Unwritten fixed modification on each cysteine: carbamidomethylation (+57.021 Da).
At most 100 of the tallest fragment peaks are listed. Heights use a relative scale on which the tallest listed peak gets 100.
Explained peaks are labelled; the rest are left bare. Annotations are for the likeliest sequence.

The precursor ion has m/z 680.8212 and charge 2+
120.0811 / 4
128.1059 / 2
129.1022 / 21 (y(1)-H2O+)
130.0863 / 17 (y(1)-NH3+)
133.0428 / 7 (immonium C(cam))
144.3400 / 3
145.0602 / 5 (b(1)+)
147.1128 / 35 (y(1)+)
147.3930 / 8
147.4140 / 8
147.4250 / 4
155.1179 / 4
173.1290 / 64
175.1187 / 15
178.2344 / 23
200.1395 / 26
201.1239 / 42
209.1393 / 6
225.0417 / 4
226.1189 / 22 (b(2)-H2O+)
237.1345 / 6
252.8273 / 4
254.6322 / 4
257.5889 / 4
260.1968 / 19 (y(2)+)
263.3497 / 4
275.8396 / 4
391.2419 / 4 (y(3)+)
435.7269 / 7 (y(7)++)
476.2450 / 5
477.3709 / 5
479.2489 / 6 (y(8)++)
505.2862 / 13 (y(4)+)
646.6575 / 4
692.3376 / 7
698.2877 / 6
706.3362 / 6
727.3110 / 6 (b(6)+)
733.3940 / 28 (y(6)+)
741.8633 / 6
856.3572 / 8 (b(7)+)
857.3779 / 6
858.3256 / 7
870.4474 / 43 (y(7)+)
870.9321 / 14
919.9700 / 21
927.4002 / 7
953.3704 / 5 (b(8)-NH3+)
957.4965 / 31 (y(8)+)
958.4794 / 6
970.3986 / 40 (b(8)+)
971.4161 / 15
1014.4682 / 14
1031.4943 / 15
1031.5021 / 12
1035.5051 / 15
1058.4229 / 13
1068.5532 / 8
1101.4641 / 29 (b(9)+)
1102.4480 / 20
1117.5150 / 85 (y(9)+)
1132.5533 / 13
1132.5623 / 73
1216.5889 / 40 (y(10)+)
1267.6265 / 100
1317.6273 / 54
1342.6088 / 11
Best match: [Carbamyl]-TVCSHVENMIK, very likely, 90%
Monoisotopic mass: 1359.6275 Da
Error: +0.3 ppm
Share of listed intensity explained: 40%

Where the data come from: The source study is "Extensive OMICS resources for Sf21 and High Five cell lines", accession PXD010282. Organisms in this study: Spodoptera frugiperda and Trichoplusia ni. The sample: strain: High Five; material: cells; extract: tryptic peptides, high pH reversed-phase prefractionated; method: MaxQuant Andromeda peak list, HCD FTMS. The protease used was trypsin. The software merged each recognised isotope cluster into one peak at charge 1.